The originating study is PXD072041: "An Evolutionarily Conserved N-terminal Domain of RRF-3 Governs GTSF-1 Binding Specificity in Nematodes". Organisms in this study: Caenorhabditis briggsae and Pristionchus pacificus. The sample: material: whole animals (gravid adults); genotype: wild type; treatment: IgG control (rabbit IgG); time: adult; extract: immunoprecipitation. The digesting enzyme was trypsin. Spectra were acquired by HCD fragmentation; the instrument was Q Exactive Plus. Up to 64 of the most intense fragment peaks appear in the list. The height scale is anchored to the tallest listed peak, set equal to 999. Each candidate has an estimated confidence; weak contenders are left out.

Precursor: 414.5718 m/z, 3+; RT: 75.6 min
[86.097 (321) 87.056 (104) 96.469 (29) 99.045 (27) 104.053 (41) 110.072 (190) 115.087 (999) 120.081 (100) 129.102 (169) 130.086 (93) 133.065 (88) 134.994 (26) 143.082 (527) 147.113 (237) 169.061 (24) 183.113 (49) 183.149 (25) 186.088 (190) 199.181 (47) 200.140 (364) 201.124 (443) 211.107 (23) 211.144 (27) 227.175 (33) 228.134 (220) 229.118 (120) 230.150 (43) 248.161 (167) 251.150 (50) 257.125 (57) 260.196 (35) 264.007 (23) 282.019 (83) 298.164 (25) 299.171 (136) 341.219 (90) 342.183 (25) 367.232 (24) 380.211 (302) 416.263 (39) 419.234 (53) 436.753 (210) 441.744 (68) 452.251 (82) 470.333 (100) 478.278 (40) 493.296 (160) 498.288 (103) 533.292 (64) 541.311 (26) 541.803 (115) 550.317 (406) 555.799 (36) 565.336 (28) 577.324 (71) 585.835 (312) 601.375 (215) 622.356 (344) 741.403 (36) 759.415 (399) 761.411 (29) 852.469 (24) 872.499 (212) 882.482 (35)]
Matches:
* AANLLHGLGFTK (0.99)
Modified residues: none
Chemical formula: C57H92N16O15
Precursor error: +0.6 ppm
Matched intensity: 78%
Taxon: Pristionchus pacificus
Peaks accounted for:
86.097  L/I immonium
87.056  N immonium
110.072  H immonium
115.087  a2
120.081  F immonium
129.102  y1-H2O
130.086  y1-NH3
143.082  b2
147.113  y1
186.088  internal AN
199.181  internal LL-CO
200.140  internal NL-CO
227.175  internal LL
228.134  internal NL
230.150  y2-H2O
248.161  y2
251.150  internal LH
257.125  b3
299.171  internal ANL
341.219  internal NLL
380.211  y7²⁺
436.753  y8²⁺
452.251  y4
478.278  internal NLLH
493.296  y9²⁺
541.311  y10-H2O²⁺
541.803  y10-NH3²⁺
550.317  y10²⁺
565.336  y5
577.324  y11-NH3²⁺
585.835  y11²⁺
622.356  y6
741.403  y7-H2O
759.415  y7
872.499  y8